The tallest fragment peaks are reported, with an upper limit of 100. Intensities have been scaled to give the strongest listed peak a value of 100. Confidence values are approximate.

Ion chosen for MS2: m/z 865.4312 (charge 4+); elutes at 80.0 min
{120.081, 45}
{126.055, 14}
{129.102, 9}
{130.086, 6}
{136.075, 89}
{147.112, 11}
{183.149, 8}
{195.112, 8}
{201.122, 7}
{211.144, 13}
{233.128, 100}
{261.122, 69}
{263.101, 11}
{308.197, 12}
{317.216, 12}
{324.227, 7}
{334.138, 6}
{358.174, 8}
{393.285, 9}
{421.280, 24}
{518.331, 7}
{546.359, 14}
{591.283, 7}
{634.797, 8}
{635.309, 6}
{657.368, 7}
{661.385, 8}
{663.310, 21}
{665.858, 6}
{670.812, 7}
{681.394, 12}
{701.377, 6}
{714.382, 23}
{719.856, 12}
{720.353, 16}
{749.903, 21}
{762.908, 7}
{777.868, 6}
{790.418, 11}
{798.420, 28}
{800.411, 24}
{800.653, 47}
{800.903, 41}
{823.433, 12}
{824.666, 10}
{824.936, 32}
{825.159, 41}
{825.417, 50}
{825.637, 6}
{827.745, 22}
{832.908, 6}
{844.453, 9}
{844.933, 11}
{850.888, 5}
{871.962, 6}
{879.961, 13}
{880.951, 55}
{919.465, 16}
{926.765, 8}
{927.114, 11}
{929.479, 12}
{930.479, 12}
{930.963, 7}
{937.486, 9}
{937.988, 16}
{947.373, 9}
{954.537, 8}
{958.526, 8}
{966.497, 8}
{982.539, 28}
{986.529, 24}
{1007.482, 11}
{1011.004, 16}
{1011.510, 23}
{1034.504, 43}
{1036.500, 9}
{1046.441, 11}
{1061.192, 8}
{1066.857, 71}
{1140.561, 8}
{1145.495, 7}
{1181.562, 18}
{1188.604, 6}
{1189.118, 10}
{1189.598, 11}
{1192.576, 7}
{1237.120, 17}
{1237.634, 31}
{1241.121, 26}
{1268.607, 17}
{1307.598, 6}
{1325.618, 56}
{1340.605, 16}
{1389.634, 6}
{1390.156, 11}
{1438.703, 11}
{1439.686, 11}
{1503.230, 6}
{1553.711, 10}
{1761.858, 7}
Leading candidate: YPPPLIPPRGEVNAADAFDIGSFDEEDTKGIK
Confidence: 99%
Chemical formula: C156H236N38O51; Theoretical neutral mass: 3457.7042 Da; Backbone bonds with an ion: 18 of 31; Observed mass: 3457.696 Da; Order not fixed by the main ion series: P4-I6, P7-D16, T28-K29, G30-I31
Assignments: 120.081 (immonium F), 129.102 (y1-H2O), 130.086 (y1-NH3), 136.075 (immonium Y), 147.112 (y1), 183.149 (internal PL-CO), 195.112 (internal PP), 211.144 (internal PL), 233.128 (a2), 261.122 (b2), 263.101 (internal FD), 308.197 (internal PPL), 317.216 (y3), 324.227 (internal PLI), 334.138 (internal DAF), 358.174 (b3), 421.280 (internal PPLI), 518.331 (internal PPPLI), 546.359 (y5), 591.283 (y10^2), 634.797 (y11^2), 661.385 (y6), 663.310 (y12^2), 681.394 (b6), 719.856 (y13^2), 720.353 (y13^2+i), 790.418 (y7), 824.666 (y31^4), 844.453 (b16^2), 850.888 (y15^2), 879.961 (b17^2), 919.465 (y8), 926.765 (y26^3), 1011.004 (b19^2), 1011.510 (b19^2+i), 1034.504 (y9), 1066.857 (y30^3), 1181.562 (y10), 1268.607 (y11), 1307.598 (y12-H2O), 1325.618 (y12), 1389.634 (y26^2), 1438.703 (y13), 1553.711 (y14)

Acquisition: The sample material stems from Homo sapiens. Recorded for this sample: extract: whole proteome; method: triplex SILAC (light/medium/heavy), basic reversed-phase fractionation, Q Exactive; silac mix: light lenalidomide 1 uM, medium lenalidomide 10 uM, heavy DMSO; fraction: 07. Peptides were generated by digestion with trypsin. The experiment used HCD for fragmentation.